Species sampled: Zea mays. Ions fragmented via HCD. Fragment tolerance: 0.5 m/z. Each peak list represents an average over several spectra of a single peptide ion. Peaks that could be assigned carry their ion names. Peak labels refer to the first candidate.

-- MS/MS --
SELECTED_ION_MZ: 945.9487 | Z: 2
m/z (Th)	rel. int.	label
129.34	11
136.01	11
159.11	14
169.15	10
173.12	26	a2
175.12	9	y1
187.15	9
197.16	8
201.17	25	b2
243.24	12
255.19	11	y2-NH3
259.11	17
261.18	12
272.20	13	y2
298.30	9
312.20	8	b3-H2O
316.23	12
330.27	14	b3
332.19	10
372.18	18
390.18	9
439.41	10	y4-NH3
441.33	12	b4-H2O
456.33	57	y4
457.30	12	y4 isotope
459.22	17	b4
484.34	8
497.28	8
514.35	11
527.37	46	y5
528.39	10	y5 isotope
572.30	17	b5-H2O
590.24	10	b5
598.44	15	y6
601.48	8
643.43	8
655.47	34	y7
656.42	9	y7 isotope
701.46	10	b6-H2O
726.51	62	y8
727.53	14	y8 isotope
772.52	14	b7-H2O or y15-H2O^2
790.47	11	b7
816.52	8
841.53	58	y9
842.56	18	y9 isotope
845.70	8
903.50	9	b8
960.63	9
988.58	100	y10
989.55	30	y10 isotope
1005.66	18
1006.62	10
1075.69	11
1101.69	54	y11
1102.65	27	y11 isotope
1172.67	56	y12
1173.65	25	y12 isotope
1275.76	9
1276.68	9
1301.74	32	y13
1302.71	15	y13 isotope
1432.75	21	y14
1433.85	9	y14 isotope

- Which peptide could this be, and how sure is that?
  1) SLEEMEALFDAGAAPSPR: 99%